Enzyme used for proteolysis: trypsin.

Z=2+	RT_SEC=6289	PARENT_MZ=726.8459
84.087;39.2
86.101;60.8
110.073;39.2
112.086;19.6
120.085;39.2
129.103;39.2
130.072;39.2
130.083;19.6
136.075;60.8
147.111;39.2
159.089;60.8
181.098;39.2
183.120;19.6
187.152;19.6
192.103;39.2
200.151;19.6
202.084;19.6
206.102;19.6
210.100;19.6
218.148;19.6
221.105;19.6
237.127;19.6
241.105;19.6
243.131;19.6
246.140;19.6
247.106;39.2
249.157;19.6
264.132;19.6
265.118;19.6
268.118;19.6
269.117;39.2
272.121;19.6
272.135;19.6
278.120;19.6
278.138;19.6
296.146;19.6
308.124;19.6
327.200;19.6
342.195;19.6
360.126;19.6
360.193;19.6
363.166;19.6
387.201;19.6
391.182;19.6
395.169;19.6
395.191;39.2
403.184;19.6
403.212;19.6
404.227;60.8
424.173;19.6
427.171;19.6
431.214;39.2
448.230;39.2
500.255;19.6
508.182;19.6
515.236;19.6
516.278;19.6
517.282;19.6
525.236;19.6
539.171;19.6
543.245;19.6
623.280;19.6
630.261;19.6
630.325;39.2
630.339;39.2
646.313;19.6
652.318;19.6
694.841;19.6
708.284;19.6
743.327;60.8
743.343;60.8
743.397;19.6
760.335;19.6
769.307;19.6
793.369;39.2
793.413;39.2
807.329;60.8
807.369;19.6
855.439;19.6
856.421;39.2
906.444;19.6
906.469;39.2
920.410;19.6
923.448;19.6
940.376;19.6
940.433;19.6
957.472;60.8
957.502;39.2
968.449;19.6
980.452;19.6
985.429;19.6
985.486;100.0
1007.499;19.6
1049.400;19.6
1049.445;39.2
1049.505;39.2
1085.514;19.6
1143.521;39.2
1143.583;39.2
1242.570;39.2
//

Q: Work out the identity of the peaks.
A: [(147.111, "y1"), (218.148, "y2"), (404.227, "y3"), (448.230, "b3"), (807.329, "b6"), (920.410, "b7"), (1049.445, "b8"), (525.236, "b8²⁺"), (129.103, "y1-H2O"), (130.083, "y1-NH3"), (387.201, "y3-NH3"), (515.236, "y4-H2O"), (743.397, "y6-H2O"), (1143.583, "y9-H2O"), (431.214, "b3-NH3"), (743.343, "b6-CH4SO"), (395.169, "b6-H2O²⁺"), (856.421, "b7-CH4SO"), (1242.570, "b10-CH4SO"), (264.132, "a2"), (694.841, "prec-CH4SO²⁺"), (112.086, "imm(R-NH3)"), (136.075, "imm(Y)"), (159.089, "imm(W)")]

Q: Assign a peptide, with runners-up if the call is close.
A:
  QYRPM(ox)DIEWAK: 99%